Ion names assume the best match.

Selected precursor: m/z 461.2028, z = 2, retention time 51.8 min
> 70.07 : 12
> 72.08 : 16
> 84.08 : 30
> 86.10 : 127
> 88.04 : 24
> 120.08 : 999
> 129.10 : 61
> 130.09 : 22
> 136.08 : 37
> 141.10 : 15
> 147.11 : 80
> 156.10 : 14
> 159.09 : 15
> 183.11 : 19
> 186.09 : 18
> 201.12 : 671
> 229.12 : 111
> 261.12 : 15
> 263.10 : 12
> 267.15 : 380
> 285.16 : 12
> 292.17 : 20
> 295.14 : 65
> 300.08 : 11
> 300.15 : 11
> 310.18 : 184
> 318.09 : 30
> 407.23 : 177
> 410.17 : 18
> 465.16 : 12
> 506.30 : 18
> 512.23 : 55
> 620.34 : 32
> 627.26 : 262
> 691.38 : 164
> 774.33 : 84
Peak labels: {"F immonium": 120.08, "a2+": 267.15, "y5+": 627.26, "y2+": 310.18, "y6+": 774.33, "y1+": 147.11, "b2+": 295.14, "y1-H2O+": 129.10, "y4+": 512.23, "Y immonium": 136.08, "internal DSD": 318.09, "K-NH3 immonium": 84.08, "D immonium": 88.04, "y1-NH3+": 130.09, "y2-H2O+": 292.17, "b3+": 410.17, "internal FDSD": 465.16, "internal FD": 263.10, "internal DSD-H2O": 300.08}
Best match: FFDSDYK
Conf.: 99%
Modifications: none
Calculated mass: 920.3916 Da
Intensity explained: 62%
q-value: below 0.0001
Observed mass: 920.391 Da
Further peaks fit a co-eluting peptide: DIANVPYK (2+, m/z 460.25): b2+ 229.12, b3+ 300.15, y3+ 407.23, y4+ 506.30, y5+ 620.34, y6+ 691.38

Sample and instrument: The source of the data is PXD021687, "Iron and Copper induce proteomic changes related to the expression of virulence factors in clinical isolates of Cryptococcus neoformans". Sample organism: Cryptococcus neoformans VNI. Sample details: strain: clinical isolate 2807 (VNI); material: cytoplasmic protein extract of yeast cells; medium: minimal medium. Enzymatic digestion was performed using trypsin. Source instrument: Q Exactive HF.